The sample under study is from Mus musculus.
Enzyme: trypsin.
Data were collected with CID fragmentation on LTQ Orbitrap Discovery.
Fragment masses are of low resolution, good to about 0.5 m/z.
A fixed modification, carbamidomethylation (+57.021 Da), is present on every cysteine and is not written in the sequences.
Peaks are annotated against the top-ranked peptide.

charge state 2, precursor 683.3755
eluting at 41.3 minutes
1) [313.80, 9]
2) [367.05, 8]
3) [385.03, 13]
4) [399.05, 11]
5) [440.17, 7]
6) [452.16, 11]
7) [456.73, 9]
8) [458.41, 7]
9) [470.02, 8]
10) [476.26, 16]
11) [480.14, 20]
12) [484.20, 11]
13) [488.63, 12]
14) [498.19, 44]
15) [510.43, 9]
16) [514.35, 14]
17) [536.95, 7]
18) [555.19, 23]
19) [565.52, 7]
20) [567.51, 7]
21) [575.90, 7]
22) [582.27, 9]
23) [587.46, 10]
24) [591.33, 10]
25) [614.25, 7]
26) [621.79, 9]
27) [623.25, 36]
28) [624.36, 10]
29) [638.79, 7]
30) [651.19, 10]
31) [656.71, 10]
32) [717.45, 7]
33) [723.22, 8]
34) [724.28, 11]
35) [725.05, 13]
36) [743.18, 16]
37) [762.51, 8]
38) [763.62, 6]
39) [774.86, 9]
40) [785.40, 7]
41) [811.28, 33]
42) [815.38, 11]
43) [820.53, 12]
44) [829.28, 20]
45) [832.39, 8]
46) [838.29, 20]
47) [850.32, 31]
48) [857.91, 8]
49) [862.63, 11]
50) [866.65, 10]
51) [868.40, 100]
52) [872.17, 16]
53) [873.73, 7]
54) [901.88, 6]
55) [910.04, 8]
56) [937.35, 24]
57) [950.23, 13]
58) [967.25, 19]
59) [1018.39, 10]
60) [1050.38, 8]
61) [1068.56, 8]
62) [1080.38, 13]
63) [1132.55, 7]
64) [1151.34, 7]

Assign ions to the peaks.
476.26 y4 | 623.25 y5 | 724.28 y6 | 811.28 y7 | 868.40 y8 | 967.25 y9 | 484.20 y9++ | 1080.38 y10 | 591.33 y11++ | 399.05 b4 | 498.19 b5 | 555.19 b6 | 743.18 b8 | 1018.39 b10 | 1132.55 b11 | 638.79 y12-H2O++ | 480.14 b5-H2O | 614.25 a7 | 624.36 y5 iso1

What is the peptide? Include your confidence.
{"AITLVGSTFQNSK": "almost certain, 99%"}